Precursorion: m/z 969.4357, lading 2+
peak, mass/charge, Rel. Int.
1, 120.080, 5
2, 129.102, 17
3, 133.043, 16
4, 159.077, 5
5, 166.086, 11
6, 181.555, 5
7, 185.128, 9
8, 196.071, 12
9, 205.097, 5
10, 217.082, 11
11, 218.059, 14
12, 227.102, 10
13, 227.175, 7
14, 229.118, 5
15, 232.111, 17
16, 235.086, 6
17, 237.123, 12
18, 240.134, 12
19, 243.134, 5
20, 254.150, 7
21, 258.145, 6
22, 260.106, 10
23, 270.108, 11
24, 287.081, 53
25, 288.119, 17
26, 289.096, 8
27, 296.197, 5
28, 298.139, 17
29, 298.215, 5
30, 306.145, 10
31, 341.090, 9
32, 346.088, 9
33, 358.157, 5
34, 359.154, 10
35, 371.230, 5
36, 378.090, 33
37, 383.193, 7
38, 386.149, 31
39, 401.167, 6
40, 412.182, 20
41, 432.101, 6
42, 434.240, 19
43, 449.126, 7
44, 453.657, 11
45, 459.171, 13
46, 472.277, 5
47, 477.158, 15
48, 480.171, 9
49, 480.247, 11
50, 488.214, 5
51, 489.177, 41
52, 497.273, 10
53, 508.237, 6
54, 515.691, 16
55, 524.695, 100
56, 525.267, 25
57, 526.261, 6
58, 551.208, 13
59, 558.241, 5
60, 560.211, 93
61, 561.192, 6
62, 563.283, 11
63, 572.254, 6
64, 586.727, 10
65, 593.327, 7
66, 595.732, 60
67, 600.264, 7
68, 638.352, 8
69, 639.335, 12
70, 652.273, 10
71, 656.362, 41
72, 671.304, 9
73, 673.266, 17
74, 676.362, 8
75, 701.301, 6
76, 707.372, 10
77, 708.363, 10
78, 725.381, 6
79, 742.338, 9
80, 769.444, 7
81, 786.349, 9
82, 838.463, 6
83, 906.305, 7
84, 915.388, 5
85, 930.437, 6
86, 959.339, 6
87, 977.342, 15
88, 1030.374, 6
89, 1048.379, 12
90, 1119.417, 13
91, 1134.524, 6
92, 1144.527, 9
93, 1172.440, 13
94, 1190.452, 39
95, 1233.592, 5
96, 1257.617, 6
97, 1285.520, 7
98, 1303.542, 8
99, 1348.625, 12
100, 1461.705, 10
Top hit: GC(+57.02)C(+57.02)VIDVDDDILEKTW
Confidence: 0.90
Share of listed intensity explained: 12% | Cleavages seen: 11 of 15 | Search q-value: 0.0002 | Stretches of unproven order: G1-C2, D8-I11
Ion assignments:
y1 205.097
y2 306.145
y3 434.240
y4 563.283
y5 676.362
y9 1134.524
y10 1233.592
y11 1348.625
y12 1461.705
b2 218.059
b3 378.090
b4 477.158
imm. C(cam) 133.043
Probable second peptide in the scan: QC(+57.02)C(+57.02)PTSDGAAAAILASEAF/2 at m/z 970.43, with y1 166.086, y2 237.123, b2 289.096, b3 449.126, b8 906.305, b9 977.342, b10 1048.379, b11 1119.417, b12 1190.452, b13 1303.542

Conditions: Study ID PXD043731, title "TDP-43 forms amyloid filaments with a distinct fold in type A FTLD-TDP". Source species: Homo sapiens. Protein digestion was performed with chymotrypsin. Peptides were fragmented with HCD and the spectra were recorded on Orbitrap Eclipse.